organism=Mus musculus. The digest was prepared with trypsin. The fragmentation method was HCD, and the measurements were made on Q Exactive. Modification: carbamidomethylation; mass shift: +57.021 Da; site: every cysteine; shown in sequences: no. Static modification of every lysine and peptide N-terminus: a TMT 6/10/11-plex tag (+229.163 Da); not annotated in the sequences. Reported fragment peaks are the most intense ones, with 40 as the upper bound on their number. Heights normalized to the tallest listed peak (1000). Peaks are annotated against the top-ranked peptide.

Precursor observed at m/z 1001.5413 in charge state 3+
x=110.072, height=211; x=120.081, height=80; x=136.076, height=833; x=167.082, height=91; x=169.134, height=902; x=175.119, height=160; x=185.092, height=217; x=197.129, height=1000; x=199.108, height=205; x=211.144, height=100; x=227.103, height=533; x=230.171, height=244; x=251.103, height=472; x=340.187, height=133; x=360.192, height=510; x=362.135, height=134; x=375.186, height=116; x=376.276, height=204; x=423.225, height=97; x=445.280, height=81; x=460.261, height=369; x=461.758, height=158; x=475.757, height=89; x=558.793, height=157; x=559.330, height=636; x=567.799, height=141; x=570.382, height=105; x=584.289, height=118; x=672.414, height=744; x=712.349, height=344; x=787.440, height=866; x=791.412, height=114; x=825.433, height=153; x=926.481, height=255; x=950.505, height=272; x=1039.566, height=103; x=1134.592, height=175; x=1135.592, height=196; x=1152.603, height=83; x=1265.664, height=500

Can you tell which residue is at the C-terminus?
Arginine, R.

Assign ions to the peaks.
y1 +R (175.12); y5 (584.29); y7 +GA (712.35); y8 +I (825.43); y9 +T (926.48); y10 +I (1039.57); b2 +TE (460.26); b3 +V (559.33); b4 +L (672.41); b5 +N[Deamidated] (787.44); b6 +Y (950.51); b8 +TT (1152.60); b8-H2O (1134.59); int. PV-CO (169.13); int. PV (197.13); int. PE-CO (199.11); int. IP (211.14); int. PE (227.10); int. LPE (340.19); int. PVY (360.19); immonium H (110.07); immonium Y (136.08); intact tag (230.17); b8-H2O 13C (1135.59)

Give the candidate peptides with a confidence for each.
TEVLN[Deamidated]YTTIPVYLPEITIGAHQGSR (99%)